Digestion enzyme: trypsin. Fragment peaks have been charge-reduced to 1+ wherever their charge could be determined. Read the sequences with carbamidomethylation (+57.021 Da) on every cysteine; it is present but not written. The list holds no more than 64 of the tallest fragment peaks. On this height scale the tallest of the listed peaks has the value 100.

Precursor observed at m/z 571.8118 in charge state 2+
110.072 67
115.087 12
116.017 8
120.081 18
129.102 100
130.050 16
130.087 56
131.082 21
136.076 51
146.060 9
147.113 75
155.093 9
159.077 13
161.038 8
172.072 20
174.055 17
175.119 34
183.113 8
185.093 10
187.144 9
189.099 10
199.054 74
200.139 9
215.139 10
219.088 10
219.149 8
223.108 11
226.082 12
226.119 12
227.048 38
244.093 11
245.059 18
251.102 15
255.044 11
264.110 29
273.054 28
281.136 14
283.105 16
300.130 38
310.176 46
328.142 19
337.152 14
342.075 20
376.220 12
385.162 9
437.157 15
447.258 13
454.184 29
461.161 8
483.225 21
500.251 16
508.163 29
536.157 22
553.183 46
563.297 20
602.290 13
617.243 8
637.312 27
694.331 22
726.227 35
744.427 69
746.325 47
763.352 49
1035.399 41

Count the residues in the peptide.
It contains 12 residues.

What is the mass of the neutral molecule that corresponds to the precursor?
Multiplying (m/z − 1.00728) by 2 gives a neutral mass of 1141.609 Da.

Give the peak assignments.
129.10: y(1)-H2O; 147.11: y(1); 744.43: y(8); 130.09: y(1)-NH3; 300.13: b(3); 172.07: b(2); 563.30: parent-NH3++; 283.11: b(3)-NH3; 447.26: y(5); 376.22: y(4); 200.14: y(2)-H2O

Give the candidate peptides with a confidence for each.
GNQVPSIAGTAK [0.99]